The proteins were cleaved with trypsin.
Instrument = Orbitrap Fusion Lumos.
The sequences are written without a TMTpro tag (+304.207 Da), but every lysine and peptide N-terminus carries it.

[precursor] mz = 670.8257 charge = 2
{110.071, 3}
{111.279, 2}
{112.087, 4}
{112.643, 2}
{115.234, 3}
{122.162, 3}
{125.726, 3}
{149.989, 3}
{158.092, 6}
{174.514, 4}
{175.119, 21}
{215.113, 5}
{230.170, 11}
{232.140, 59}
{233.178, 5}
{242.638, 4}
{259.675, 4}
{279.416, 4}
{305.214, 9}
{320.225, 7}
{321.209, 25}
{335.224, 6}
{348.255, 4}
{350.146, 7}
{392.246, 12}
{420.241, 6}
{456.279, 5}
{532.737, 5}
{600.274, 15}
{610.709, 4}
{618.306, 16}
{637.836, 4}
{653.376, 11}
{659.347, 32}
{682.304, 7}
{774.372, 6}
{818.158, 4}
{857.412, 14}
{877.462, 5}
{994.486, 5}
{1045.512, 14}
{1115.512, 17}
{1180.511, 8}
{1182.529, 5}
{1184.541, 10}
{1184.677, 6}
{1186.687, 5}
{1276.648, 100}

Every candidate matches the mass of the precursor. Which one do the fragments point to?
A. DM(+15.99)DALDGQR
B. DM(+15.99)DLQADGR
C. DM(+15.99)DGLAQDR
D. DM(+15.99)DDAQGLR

B fits best. Matched b and y ions per candidate: 5 for A, 7 for B, 5 for C and 5 for D.

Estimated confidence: 0.99
Peak labels: y1+ 175.119 | y2+ 232.140 | y6+ 659.347 | y7+ 774.372 | b1+ 420.241 | b3+ 682.304 | b6+ 994.486 | y1-NH3+ 158.092 | y2-NH3+ 215.113 | y8-CH4SO+ 857.412 | b3-CH4SO+ 618.306 | b7-CH4SO+ 1045.512 | a1+ 392.246 | imm R-NH3 112.087 | cleaved tag 305.214